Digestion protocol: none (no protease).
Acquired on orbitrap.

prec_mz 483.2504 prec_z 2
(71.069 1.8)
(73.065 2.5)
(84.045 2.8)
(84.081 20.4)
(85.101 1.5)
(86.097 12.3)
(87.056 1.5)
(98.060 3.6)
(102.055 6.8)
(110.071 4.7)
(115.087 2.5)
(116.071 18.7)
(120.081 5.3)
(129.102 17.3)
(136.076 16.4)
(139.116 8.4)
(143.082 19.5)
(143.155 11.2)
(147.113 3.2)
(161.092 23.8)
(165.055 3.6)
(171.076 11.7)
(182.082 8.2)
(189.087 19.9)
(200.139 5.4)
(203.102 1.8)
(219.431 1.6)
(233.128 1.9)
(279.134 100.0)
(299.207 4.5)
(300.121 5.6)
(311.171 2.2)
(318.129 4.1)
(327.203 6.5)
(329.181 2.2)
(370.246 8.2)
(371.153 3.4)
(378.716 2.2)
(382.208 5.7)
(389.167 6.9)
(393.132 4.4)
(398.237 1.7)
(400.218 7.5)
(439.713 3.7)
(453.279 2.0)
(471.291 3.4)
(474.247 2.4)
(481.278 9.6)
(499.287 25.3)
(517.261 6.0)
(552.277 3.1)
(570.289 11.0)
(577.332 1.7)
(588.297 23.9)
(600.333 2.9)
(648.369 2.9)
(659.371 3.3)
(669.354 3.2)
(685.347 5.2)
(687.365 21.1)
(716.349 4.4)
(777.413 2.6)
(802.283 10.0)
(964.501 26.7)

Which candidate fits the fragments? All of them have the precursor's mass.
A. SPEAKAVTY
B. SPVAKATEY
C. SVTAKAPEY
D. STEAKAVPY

Candidate D. b and y ions matched: 1 for A, 1 for B, 1 for C and 11 for D.

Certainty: confident, 99%
Fragment matches: immonium E-H2O (84.045), immonium K-NH3 (84.081), immonium E (102.055), immonium Y (136.076), a2+ (161.092), b2-H2O+ (171.076), y1+ (182.082), b2+ (189.087), int. AK (200.139), y2+ (279.134), int. KAV (299.207), b3-H2O+ (300.121), int. EAK-H2O (311.171), b3+ (318.129), int. EAK (329.181), int. AKAV (370.246), b4-H2O+ (371.153), b4+ (389.167), int. EAKA (400.218), precursor-H2O++ (474.247), b5+ (517.261), b6-H2O+ (570.289), y5+ (577.332), b6+ (588.297), y6+ (648.369), a7+ (659.371), b7-H2O+ (669.354), b7+ (687.365), y7+ (777.413)